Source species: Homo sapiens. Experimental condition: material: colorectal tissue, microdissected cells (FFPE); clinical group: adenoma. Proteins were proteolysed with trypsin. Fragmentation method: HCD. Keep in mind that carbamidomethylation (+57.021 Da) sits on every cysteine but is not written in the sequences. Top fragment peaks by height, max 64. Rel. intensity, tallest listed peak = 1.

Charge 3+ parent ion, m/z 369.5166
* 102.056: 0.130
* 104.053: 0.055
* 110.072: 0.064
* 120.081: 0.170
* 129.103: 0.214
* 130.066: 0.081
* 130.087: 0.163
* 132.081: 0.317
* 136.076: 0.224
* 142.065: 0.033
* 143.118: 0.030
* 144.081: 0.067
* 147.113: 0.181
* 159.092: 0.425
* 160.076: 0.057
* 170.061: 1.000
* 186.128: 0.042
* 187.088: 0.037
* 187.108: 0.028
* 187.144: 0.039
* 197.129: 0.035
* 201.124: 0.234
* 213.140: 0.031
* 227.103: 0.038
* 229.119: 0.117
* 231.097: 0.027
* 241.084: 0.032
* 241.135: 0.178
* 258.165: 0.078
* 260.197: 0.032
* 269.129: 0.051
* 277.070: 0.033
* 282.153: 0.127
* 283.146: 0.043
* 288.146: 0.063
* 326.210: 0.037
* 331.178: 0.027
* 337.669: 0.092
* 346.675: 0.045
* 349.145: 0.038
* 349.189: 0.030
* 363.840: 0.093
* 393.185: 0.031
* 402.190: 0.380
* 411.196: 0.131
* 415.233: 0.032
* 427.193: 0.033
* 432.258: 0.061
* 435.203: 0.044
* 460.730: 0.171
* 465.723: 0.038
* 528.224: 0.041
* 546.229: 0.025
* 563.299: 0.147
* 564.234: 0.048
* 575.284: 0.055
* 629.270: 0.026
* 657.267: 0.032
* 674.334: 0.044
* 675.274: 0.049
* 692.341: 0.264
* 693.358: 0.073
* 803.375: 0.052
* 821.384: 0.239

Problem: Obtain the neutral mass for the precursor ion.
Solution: 1105.528 Da, obtained as 3 × (m/z − 1.00728).

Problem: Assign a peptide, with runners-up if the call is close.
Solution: {"WVEEMREK": "99%"}

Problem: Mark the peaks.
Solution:
E immonium: 102.056
M immonium: 104.053
y1-18: 129.103
y1-17: 130.087
y1: 147.113
W immonium: 159.092
int. VE-28: 201.124
int. VE: 229.119
y4^2+: 282.153
y5-18^2+: 337.669
y5^2+: 346.675
prec-17^3+: 363.840
y6-18^2+: 402.190
y6^2+: 411.196
y3-17: 415.233
y3: 432.258
y7^2+: 460.730
y4: 563.299
b5-18: 657.267
y5-18: 674.334
y5: 692.341
y6-18: 803.375
y6: 821.384

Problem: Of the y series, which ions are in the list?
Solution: y1, y3, y4, y5, y6 and y7.